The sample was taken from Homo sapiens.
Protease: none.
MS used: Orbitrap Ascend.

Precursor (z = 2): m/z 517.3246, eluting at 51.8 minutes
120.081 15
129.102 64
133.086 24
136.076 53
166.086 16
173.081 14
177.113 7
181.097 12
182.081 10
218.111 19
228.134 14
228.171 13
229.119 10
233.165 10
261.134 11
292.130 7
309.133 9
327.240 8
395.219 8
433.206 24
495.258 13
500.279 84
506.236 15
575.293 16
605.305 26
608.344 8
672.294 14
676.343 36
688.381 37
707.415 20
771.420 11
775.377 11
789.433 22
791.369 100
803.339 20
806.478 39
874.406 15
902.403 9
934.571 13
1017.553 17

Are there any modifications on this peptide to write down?
None to report.

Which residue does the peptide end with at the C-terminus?
Phenylalanine, symbol F.

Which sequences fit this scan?
  VKVVIKSNF: almost certain, 99%

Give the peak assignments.
y1 at 166.086, y4 at 495.258, y5 at 608.344, y6 at 707.415, y7 at 806.478, y8 at 934.571, b2 at 228.171, b3 at 327.240, Imm-F at 120.081

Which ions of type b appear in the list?
b2 and b3.

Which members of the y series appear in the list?
y1, y4, y5, y6, y7 and y8.

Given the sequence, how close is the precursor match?
The m/z should be 517.3239 in theory, so the error is +1.4 ppm.

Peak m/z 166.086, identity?
The peak at m/z 166.086 comes from y1, that is, the last residue (F), charge 1+.